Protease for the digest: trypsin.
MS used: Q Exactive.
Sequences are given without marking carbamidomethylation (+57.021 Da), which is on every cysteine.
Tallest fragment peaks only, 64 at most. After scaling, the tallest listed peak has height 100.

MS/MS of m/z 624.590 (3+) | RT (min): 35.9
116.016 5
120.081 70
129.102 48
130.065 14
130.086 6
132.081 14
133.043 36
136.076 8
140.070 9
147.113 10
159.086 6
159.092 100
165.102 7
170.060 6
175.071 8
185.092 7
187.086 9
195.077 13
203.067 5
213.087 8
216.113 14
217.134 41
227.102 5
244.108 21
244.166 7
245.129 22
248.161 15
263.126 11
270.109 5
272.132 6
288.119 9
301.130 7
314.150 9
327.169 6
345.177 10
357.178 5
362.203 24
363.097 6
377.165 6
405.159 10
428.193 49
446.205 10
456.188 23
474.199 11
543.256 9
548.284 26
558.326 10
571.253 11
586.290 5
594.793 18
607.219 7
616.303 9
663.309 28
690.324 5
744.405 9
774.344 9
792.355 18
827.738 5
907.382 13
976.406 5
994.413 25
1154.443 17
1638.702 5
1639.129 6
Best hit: ETGWPFCSDEDWNTK
Assignment confidence: 99%
Mods: only the fixed ones | Elemental formula: C82H110N20O29S | Monoisotopic mass: 1870.7468 Da | Share of listed intensity explained: 72% | Precursor neutral mass: 1870.748 Da
What each peak is:
116.016 5 unassigned
120.081 70 immonium F
129.102 48 y1-H2O
130.065 14 unassigned
130.086 6 y1-NH3
132.081 14 unassigned
133.043 36 immonium C(cam)
136.076 8 unassigned
140.070 9 unassigned
147.113 10 y1
159.086 6 unassigned
159.092 100 immonium W
165.102 7 unassigned
170.060 6 unassigned
175.071 8 internal SD-CO
185.092 7 unassigned
187.086 9 unassigned
195.077 13 unassigned
203.067 5 internal SD
213.087 8 b2-H2O
216.113 14 internal GW-CO
217.134 41 internal PF-CO
227.102 5 unassigned
244.108 21 internal GW
244.166 7 unassigned
245.129 22 internal PF
248.161 15 y2
263.126 11 unassigned
270.109 5 b3-H2O
272.132 6 unassigned
288.119 9 b3
301.130 7 internal WN
314.150 9 unassigned
327.169 6 unassigned
345.177 10 y3-NH3
357.178 5 unassigned
362.203 24 y3
363.097 6 internal CSD
377.165 6 unassigned
405.159 10 internal PFC
428.193 49 unassigned
446.205 10 a4
456.188 23 b4-H2O
474.199 11 b4
543.256 9 a5
548.284 26 y4
558.326 10 unassigned
571.253 11 b5
586.290 5 unassigned
594.793 18 unassigned
607.219 7 internal PFCSD
616.303 9 unassigned
663.309 28 y5
690.324 5 unassigned
744.405 9 unassigned
774.344 9 y6-H2O
792.355 18 y6
827.738 5 unassigned
907.382 13 y7
976.406 5 y8-H2O
994.413 25 y8
1154.443 17 y9
1638.702 5 unassigned
1639.129 6 unassigned